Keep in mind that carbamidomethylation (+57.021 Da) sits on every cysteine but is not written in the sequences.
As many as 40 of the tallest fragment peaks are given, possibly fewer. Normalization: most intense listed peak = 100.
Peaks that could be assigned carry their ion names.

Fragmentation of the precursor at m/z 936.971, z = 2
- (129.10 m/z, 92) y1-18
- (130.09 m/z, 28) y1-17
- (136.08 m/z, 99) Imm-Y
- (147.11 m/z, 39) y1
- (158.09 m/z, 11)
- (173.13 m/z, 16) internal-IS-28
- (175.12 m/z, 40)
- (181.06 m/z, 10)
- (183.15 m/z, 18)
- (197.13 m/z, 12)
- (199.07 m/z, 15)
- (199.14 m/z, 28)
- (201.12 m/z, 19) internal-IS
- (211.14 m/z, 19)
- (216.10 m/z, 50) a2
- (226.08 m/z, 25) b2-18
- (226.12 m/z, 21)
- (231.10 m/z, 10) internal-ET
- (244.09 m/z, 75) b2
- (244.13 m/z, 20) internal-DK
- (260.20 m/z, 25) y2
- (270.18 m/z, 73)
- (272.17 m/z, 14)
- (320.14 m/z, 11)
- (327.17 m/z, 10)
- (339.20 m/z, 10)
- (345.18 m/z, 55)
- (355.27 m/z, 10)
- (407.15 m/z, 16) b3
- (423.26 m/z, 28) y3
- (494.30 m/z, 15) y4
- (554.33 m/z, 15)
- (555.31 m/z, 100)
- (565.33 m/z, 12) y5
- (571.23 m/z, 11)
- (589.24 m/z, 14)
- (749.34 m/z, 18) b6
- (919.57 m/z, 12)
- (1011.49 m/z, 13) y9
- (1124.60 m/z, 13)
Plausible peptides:
1. NEYDKVISETEAAYLK [high]
Mods: none; Molecular formula: C83H129N19O30; Calculated monoisotopic mass: 1871.9153 Da; Intensity explained: 53%; Bond coverage: 9 of 15; Order not fixed by the main ion series: N1-E2, D4-V6, S8-E11

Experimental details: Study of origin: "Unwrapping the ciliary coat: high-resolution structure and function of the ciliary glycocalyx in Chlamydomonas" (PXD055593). The sample was prepared from Chlamydomonas reinhardtii. Sample conditions: strain: M32; genotype: wild type; material: isolated cilia. Enzymatic digestion was performed using trypsin. MS2 spectra: HCD, acquired on Q Exactive HF.